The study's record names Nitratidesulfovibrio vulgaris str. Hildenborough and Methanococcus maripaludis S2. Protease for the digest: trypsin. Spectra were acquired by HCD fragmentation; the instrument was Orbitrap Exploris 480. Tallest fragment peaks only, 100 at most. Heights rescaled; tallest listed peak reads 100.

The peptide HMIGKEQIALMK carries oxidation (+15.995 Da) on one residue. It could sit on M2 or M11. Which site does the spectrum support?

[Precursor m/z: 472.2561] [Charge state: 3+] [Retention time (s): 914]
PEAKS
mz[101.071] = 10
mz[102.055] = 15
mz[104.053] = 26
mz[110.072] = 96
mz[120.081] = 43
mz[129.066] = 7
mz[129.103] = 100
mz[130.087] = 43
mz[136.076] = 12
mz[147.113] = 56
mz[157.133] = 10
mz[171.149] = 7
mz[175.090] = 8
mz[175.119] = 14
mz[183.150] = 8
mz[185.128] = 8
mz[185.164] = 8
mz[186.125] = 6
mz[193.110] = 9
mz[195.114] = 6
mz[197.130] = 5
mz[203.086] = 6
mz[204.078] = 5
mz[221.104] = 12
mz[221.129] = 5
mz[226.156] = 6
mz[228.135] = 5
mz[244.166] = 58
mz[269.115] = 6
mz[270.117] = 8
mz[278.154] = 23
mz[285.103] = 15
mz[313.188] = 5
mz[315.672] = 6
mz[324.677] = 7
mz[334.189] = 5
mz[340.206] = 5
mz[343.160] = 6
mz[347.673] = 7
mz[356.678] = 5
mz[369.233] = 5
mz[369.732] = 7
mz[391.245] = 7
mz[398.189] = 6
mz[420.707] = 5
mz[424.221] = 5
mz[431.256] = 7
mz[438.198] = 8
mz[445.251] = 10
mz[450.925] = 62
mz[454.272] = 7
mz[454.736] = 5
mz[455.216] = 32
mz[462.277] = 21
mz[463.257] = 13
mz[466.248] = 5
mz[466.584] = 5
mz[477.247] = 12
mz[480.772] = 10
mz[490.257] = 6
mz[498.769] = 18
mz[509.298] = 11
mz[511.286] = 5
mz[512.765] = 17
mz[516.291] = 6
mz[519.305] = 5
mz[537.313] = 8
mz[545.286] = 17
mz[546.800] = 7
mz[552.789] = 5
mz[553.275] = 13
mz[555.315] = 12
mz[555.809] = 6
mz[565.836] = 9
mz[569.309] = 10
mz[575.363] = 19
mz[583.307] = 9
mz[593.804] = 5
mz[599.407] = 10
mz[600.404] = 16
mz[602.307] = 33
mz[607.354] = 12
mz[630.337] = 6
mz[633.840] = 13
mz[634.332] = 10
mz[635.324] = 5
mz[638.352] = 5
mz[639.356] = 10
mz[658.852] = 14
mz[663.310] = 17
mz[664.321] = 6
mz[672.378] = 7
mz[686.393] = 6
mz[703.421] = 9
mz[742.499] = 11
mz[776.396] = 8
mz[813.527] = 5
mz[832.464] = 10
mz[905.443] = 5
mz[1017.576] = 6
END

The modification lies on M2, hence HM[+15.9949]IGKEQIALMK. Placement on M2 fits y2 at 278.154, y4 at 462.277 and y5 at 575.363; placement on M11 does not.

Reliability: confident, 99%
Fragment annotation:
y1: 147.113
y2: 278.154
y4: 462.277
y5: 575.363
y6: 703.421
y7: 832.464
y9: 1017.576
y9^2: 509.298
y10^2: 565.836
y11^2: 639.356
b2: 285.103
b3: 398.189
b5: 583.307
b6^2: 356.678
b7^2: 420.707
b8^2: 477.247
b9^2: 512.765
b10^2: 569.309
y1-H2O: 129.103
y1-NH3: 130.087
y4-NH3: 445.251
y6-NH3: 686.393
y11-CH4SO^2: 607.354
b2-CH4SO: 221.104
b3-CH4SO: 334.189
b5-CH4SO: 519.305
b6-H2O^2: 347.673
p-CH4SO^3: 450.925
p-H2O^3: 466.248
p-NH3^3: 466.584
QIA internal: 313.188
Q immonium: 101.071
E immonium: 102.055
M immonium: 104.053
H immonium: 110.072